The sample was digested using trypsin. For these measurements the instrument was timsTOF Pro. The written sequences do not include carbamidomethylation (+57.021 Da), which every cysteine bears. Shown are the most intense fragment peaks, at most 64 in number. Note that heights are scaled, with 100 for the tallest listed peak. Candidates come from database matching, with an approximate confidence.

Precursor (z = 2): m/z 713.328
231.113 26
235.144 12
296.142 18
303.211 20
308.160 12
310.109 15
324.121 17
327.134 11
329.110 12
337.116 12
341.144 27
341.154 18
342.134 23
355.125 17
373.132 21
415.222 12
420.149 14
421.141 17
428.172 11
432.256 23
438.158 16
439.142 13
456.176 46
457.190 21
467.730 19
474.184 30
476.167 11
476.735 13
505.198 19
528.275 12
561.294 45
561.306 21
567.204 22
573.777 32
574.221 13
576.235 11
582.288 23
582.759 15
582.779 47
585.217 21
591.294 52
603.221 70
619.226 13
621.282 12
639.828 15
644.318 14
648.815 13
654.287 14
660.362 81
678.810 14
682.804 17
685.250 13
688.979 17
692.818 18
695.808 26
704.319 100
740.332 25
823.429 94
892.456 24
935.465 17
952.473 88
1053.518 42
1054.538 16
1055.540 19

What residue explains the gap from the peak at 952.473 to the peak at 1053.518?
A gap of 101.045 fits threonine (T), residue mass 101.048.

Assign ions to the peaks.
| m/z | ion |
|---|---|
| 303.21 | y2 |
| 432.26 | y3 |
| 561.29 | y4 |
| 660.36 | y5 |
| 823.43 | y6 |
| 952.47 | y7 |
| 476.74 | y7^2 |
| 1053.52 | y8 |
| 591.29 | y9^2 |
| 648.82 | y10^2 |
| 373.13 | b3 |
| 474.18 | b4 |
| 603.22 | b5 |
| 415.22 | y3-NH3 |
| 935.47 | y7-NH3 |
| 467.73 | y7-H2O^2 |
| 582.29 | y9-H2O^2 |
| 582.78 | y9-NH3^2 |
| 355.13 | b3-H2O |
| 456.18 | b4-H2O |
| 585.22 | b5-H2O |
| 704.32 | precursor-H2O^2 |

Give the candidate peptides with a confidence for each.
EDQTEYVEEKR
Reliability: 0.99

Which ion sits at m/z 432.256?
What appears at m/z 432.256 is y3, namely the last 3 residues (EKR), charge 1+.

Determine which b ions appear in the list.
b3, b4 and b5.

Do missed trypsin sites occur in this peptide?
1 missed, following K10.